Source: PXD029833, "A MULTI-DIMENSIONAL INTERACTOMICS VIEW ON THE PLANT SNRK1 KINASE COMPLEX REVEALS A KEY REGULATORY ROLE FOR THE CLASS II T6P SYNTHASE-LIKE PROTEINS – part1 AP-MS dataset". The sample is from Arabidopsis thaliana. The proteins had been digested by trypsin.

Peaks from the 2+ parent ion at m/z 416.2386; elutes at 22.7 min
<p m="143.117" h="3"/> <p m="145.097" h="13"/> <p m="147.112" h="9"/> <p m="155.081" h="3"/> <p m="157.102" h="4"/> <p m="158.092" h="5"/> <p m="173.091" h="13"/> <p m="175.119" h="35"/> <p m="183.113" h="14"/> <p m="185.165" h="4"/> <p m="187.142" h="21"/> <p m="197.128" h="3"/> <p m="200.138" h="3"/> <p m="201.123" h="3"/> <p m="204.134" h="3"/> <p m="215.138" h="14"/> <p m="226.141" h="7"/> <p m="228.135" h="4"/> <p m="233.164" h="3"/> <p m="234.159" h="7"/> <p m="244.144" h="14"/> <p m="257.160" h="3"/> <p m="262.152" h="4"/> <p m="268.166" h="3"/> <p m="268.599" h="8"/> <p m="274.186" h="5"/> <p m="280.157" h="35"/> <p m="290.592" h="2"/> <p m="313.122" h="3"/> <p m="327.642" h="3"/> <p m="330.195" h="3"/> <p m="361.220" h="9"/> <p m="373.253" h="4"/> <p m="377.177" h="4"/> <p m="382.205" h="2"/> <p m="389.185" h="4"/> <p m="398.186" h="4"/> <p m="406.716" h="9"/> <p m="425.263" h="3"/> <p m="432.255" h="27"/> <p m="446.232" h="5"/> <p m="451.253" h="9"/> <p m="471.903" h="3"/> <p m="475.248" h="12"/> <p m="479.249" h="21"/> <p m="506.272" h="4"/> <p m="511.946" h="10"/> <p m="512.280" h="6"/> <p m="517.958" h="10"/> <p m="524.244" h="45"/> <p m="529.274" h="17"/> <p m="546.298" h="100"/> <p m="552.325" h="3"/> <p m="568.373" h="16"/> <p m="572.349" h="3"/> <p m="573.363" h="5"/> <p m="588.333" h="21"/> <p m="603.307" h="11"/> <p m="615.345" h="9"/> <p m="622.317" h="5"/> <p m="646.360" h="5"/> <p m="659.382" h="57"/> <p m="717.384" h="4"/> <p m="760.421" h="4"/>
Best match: ATINASVR (very strong, 99%)
Modified residues: none
Formula: C34H62N12O12
Error: +2.0 ppm
Intensity explained: 48%
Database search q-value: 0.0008
Neutral mass: 830.463 Da
Stretches of unproven order: A1-T2
Fragment ions: 175.119 [y1]; 274.186 [y2]; 361.220 [y3]; 432.255 [y4]; 546.298 [y5]; 659.382 [y6]; 330.195 [y6++]; 173.091 [b2]; 158.092 [y1-NH3]; 257.160 [y2-NH3]; 529.274 [y5-NH3]; 155.081 [b2-H2O]; 268.166 [b3-H2O]; 382.205 [b4-H2O]; 145.097 [a2]; 187.142 [internal TI-CO]; 197.128 [internal TI-H2O]; 200.138 [internal IN-CO]; 215.138 [internal TI]; 228.135 [internal IN]